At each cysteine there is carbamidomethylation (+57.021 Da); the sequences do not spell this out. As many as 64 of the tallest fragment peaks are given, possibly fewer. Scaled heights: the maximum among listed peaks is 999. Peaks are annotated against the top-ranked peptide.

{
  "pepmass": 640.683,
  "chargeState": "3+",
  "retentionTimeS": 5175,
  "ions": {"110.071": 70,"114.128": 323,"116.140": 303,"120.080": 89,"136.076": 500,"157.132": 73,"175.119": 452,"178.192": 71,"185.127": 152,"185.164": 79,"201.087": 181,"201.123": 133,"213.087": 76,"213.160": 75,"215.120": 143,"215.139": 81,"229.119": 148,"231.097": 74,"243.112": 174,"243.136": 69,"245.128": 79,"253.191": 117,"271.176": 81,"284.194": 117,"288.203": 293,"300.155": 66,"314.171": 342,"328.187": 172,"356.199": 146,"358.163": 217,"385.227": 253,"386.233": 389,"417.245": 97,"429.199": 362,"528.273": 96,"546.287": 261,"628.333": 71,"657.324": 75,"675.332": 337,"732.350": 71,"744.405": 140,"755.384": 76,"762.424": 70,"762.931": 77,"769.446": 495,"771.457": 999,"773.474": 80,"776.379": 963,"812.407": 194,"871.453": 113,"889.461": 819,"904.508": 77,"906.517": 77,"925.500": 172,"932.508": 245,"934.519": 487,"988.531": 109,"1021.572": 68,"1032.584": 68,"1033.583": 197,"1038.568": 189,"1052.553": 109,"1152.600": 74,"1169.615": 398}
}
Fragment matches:
m/z 175.12: y1
m/z 288.20: y2
m/z 417.25: y3
m/z 546.29: y4
m/z 675.33: y5
m/z 776.38: y6
m/z 889.46: y7
m/z 988.53: y8
m/z 769.45: b7
m/z 385.23: b7(2+)
m/z 932.51: b8
m/z 271.18: y2-NH3
m/z 528.27: y4-H2O
m/z 657.32: y5-H2O
m/z 871.45: y7-H2O
m/z 114.13: a1
m/z 904.51: a8
m/z 185.16: int VL-CO
m/z 201.12: int DL-CO
m/z 213.09: int TE-H2O
m/z 213.16: int VL
m/z 215.14: int LT
m/z 229.12: int DL
m/z 231.10: int TE
m/z 136.08: Y immonium
Match: [Dimethyl]-LK[Dimethyl]DLGADYVLTEEELR (90%)
Mods: dimethylation on the N-terminus and dimethylation on K2
Theoretical neutral mass: 1919.0252 Da
Intensity explained: 47%
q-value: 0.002
From protein: Enoyl-[acyl-carrier-protein] reductase, mitochondrial (Mecr, Q9DCS3)
Protein positions: 228-243
Organism: Mus musculus
Order taken from the database: L1-D7

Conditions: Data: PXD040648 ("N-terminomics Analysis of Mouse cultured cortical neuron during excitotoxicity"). Species: Mus musculus. Conditions of this sample: strain: C57BL/6; material: primary cortical neurons (embryonic, 7 days in vitro); medium: neurobasal medium with B27; extract: N-terminal peptide enrichment (TAILS); fraction: fraction 2. Proteins were digested with trypsin. The peptide ions were fragmented by HCD; the mass spectrometer was LTQ Orbitrap.